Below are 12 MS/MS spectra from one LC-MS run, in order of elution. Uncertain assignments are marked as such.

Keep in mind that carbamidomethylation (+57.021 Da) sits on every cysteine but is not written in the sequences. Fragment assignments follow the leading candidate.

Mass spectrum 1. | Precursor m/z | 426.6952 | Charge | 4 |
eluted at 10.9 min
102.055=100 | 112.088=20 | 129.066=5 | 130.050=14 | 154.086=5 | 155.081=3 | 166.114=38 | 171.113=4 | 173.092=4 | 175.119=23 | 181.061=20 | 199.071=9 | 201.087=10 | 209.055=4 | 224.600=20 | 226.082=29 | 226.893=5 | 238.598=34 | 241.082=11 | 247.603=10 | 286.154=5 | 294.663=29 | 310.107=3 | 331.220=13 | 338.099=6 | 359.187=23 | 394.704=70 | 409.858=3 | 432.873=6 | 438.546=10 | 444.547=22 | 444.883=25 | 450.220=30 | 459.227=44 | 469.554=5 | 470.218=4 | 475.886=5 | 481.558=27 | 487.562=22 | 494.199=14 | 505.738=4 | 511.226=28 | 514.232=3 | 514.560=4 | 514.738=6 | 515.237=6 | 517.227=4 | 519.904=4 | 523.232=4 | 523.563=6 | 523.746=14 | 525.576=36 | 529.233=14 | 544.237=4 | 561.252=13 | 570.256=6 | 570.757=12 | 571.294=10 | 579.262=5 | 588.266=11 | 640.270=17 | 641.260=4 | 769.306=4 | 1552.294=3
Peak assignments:
a(1)	102.055
imm. R-NH3	112.088
y(2)++	166.114
internal-EA-CO	173.092
y(1)	175.119
internal-EA	201.087
b(2)-H2O	226.082
y(4)-NH3++	286.154
y(4)++	294.663
y(2)	331.220
y(5)++	359.187
y(6)++	394.704
y(10)+++	444.547
y(10)+++ M+1	444.883
y(7)-H2O++	450.220
y(7)++	459.227
y(11)+++	487.562
b(8)++	494.199
b(4)-H2O	511.226
y(8)-H2O++	514.738
y(8)-NH3++	515.237
y(8)++	523.746
y(12)+++	525.576
b(4)	529.233
internal-EREE	544.237
y(4)-NH3	571.294
y(9)-H2O++	579.262
y(9)++	588.266
b(5)-H2O	640.270
b(5)-NH3	641.260
b(6)-H2O	769.306
Call: ENEREEEAEQERR, probability 0.99
Source protein: Neurosecretory protein VGF (Vgf, Q0VGU4)
Residues whose order the peaks leave open: Q10-E11

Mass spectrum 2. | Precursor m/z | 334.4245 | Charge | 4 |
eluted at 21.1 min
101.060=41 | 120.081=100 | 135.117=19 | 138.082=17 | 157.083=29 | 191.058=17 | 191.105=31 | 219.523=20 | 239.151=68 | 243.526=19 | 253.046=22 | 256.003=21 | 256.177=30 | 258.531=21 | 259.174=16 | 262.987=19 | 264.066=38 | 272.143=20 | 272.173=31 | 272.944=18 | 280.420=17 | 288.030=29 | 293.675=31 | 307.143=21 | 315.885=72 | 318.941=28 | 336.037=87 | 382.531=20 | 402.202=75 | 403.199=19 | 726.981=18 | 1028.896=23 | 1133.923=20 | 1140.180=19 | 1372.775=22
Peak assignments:
b(2)-NH3++	120.081
b(2)-NH3	239.151
b(2)	256.177
y(2)	272.173
y(5)++	293.675
y(7)++	402.202
Call: VRFEGCTGRPR, probability 0.90
Source protein: Cadherin-1 (Cdh1, P09803)
Residues whose order the peaks leave open: V1-R2, F3-E4, G5-C6, T7-R9, P10-R11

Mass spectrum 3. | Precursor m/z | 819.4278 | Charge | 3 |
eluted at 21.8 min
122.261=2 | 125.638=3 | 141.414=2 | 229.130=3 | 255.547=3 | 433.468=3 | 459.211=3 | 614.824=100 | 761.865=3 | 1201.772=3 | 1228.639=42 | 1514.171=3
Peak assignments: nothing assigned
Call: unidentified

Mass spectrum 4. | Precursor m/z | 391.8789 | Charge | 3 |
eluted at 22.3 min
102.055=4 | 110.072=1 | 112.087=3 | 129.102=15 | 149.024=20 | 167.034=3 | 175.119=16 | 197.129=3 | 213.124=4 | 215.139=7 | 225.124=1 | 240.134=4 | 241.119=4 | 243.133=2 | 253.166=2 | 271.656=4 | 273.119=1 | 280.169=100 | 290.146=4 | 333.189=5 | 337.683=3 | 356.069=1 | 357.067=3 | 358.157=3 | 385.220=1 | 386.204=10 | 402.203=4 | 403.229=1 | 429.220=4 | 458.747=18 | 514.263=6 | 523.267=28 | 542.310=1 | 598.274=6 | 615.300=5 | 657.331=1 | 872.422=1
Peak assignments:
imm. E	102.055
imm. R-NH3	112.087
y(1)	175.119
internal-EL-CO	215.139
internal-EL-H2O	225.124
b(2)-H2O	240.134
b(2)-NH3	241.119
internal-EL	243.133
y(4)-NH3++	271.656
y(2)-NH3	273.119
y(4)++	280.169
y(2)	290.146
y(5)++	337.683
internal-DLR	385.220
p-NH3+++	386.204
y(6)++	402.203
y(3)-NH3	429.220
y(7)++	458.747
y(8)-H2O++	514.263
y(8)++	523.267
y(4)-NH3	542.310
b(5)-NH3	598.274
b(5)	615.300
y(5)-NH3	657.331
Call: KELEDLRDR, probability 0.99
Source protein: Apolipoprotein A-IV (Apoa4, P06728)
Residues whose order the peaks leave open: L6-R7

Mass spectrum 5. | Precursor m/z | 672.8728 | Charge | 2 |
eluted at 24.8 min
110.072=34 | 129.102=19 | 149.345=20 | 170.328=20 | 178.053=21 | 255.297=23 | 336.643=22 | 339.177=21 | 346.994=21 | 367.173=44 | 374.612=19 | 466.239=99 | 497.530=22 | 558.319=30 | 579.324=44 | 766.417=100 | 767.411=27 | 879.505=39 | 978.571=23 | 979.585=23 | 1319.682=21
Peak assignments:
imm. H	110.072
y(1)-H2O	129.102
a(4)	339.177
b(4)	367.173
b(5)	466.239
y(10)++	558.319
b(6)	579.324
y(7)	766.417
y(8)	879.505
y(9)	978.571
Call: AGTHVLPVTQGHK, probability 0.90
Source protein: Alpha-2-macroglobulin-P (A2m, Q6GQT1)
Residues whose order the peaks leave open: A1-T3, P7-K13

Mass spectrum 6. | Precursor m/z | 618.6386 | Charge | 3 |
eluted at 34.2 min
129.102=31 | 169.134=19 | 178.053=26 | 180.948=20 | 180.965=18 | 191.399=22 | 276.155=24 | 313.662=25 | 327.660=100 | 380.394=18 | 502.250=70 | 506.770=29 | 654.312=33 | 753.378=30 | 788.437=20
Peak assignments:
y(1)-H2O	129.102
y(2)	276.155
b(5)++	327.660
y(4)	502.250
b(5)	654.312
b(6)	753.378
Call: RSCLHVPVCKDPEEK, probability 0.90
Source protein: Properdin (Cfp, P11680)
Residues whose order the peaks leave open: R1-H5, P7-D11, P12-E13, E14-K15

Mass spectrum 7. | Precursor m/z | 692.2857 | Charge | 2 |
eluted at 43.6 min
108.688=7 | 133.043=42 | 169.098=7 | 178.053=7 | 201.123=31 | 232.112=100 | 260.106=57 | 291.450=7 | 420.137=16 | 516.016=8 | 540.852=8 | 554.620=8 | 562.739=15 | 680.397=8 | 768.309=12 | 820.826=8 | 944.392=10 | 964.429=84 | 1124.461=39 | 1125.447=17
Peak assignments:
a(1)	133.043
a(2)	232.112
b(2)	260.106
b(3)	420.137
y(9)++	562.739
y(6)	768.309
y(8)	964.429
y(9)	1124.461
Call: CVCPVSNTMCR, probability 0.90
Source protein: EGF-containing fibulin-like extracellular matrix protein 1 (Efemp1, Q8BPB5)
Residues whose order the peaks leave open: C1-V2, P4-V5, S6-R11

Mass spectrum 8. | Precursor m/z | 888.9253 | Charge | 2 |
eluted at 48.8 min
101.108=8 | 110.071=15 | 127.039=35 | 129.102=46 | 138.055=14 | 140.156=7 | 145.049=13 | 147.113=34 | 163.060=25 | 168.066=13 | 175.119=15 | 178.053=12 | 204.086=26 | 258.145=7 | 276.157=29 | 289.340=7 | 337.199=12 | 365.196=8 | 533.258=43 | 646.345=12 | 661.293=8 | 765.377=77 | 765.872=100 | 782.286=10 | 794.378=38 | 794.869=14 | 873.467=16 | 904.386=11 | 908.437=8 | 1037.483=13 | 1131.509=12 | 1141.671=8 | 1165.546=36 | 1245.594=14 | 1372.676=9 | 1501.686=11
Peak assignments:
a(1)	101.108
y(1)-H2O	129.102
y(1)	147.113
y(2)-H2O	258.145
y(2)	276.157
y(5)	533.258
y(6)	646.345
b(7)	661.293
y(9)	873.467
b(9)	904.386
b(12)	1131.509
y(12)	1245.594
b(15)	1372.676
b(16)	1501.686
Call: KGSGMAEQDGGLIGAEEK, probability 0.90
Residues whose order the peaks leave open: K1-A6, Q8-D9, G10-L12, G14-A15

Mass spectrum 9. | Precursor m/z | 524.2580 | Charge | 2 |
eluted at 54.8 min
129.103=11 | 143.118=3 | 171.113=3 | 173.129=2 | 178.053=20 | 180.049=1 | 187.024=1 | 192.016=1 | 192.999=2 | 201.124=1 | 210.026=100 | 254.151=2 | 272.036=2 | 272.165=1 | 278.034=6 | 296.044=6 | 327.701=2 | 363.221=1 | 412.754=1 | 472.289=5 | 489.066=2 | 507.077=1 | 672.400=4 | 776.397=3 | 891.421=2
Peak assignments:
a(2)	129.103
y(7)	891.421
Call: VGNELCEVK, probability 0.60

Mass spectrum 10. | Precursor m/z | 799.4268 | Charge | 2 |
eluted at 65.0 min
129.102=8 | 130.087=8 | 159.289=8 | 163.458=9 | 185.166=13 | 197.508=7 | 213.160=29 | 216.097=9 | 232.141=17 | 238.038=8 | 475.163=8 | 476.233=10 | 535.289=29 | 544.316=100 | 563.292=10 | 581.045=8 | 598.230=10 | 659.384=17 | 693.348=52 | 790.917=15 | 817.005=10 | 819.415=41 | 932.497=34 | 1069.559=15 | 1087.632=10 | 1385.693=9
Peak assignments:
a(2)	185.166
b(2)	213.160
internal-SQ	216.097
y(2)	232.141
y(7)	659.384
y(13)++	693.348
p-NH3++	790.917
y(8)	819.415
y(9)	932.497
y(10)	1069.559
y(13)	1385.693
Call: LVSQTHLCGGSIIGR, probability 0.90
Source protein: Plasma kallikrein (Klkb1, P26262)
Residues whose order the peaks leave open: L1-V2, S3-T5, G9-I13, G14-R15

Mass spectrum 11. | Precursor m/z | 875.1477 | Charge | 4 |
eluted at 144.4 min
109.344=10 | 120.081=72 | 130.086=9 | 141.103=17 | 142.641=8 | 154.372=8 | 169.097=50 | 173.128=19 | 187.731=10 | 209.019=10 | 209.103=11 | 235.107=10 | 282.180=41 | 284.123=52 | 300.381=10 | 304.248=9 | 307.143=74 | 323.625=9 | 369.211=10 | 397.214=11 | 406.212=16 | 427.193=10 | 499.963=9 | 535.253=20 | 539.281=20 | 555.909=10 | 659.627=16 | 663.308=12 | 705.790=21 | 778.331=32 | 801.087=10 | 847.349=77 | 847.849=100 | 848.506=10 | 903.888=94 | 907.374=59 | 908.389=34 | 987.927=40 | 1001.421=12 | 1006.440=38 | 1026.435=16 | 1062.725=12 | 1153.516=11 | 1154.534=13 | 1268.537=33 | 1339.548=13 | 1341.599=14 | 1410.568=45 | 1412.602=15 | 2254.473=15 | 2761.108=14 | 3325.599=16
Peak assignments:
imm. F	120.081
y(1)-NH3	130.086
internal-PA-CO	141.103
internal-PA	169.097
b(2)	209.103
internal-LPA	282.180
internal-PAD	284.123
y(2)	307.143
y(3)	406.212
y(4)	535.253
internal-PAIAAD	539.281
y(5)	663.308
b(12)++	705.790
y(6)	778.331
b(15)++	847.349
b(15)++ M+1	847.849
b(16)++	903.888
y(7)	907.374
b(8)-H2O	908.389
b(18)++	987.927
y(8)	1006.440
y(9)	1153.516
y(10)	1268.537
b(12)	1410.568
Call: AHCLSEVEHDTMPADLPAIAADFVEDQEVCK, probability 0.90
Source protein: Albumin (Alb, P07724)
Residues whose order the peaks leave open: A1-H2, C3-M12, P13-D15, P17-A18, I19-A21, C30-K31

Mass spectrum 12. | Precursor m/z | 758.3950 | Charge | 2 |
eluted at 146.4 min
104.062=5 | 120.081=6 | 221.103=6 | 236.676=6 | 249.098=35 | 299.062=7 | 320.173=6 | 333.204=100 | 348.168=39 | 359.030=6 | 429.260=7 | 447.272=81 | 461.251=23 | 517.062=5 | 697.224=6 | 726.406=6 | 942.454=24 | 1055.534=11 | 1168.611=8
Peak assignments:
imm. F	120.081
a(2)	221.103
b(2)	249.098
a(3)	320.173
b(3)	348.168
b(4)	461.251
y(8)	942.454
y(9)	1055.534
y(10)	1168.611
Call: [Gln->pyro-Glu]-QHVLLFAVFDESK, probability 0.90
Source protein: Coagulation factor V (F5, O88783)
Residues whose order the peaks leave open: Q1-H2, F6-K13

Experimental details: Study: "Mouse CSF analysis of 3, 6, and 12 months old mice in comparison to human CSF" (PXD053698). Species in the dataset: Homo sapiens and Mus musculus. 5 µl CSF digested with LysC/trypsin in deoxycholate buffer, reduced/alkylated, STAGE-tip C18 desalted; nanoLC C18 30 cm column, 200 min gradient, Q Exactive top-10 data-dependent acquisition, label-free quantification. Recorded for this sample: material: cerebrospinal fluid. The enzyme used for digestion was trypsin. These are HCD spectra acquired on Q Exactive.